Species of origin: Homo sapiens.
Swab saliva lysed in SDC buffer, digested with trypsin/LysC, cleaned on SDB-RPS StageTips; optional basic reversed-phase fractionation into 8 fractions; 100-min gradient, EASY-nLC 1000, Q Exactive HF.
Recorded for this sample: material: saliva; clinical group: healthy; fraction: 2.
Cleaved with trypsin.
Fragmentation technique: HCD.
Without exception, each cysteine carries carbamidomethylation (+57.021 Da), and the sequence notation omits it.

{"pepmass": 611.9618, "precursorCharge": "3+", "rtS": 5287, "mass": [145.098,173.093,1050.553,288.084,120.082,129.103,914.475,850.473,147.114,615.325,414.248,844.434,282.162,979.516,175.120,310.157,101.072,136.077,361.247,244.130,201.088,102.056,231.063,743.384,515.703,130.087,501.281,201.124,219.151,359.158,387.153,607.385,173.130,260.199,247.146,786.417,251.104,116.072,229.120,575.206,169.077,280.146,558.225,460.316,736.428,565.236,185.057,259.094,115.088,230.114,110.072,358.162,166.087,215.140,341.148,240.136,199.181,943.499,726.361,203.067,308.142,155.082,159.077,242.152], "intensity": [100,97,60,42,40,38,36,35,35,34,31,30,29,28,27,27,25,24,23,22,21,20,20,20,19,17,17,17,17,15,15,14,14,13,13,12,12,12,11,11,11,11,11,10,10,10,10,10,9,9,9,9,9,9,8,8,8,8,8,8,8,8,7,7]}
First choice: DDGVFVQ[Deamidated]EVTQNSPAAR (98%)
PTMs: deamidation on Q7 | Molecular formula: C77H120N22O30 | Theoretical neutral mass: 1832.8541 Da | Precursor mass error: +5.2 ppm | Explained intensity: 29% | Taxon: Homo sapiens | Precursor neutral mass: 1832.864 Da | Residues the ladder does not order: F5-E8, P14-A16
Assigned peaks:
* 101.072 = Q immonium
* 102.056 = E immonium
* 120.082 = F immonium
* 175.120 = y1
* 203.067 = a2
* 231.063 = b2
* 240.136 = internal PAA
* 288.084 = b3
* 358.162 = internal VQ[Deamidated]E
* 359.158 = a4
* 387.153 = b4
* 414.248 = y4
* 501.281 = y5
* 615.325 = y6
* 726.361 = y7-NH3
* 743.384 = y7
* 844.434 = y8
* 943.499 = y9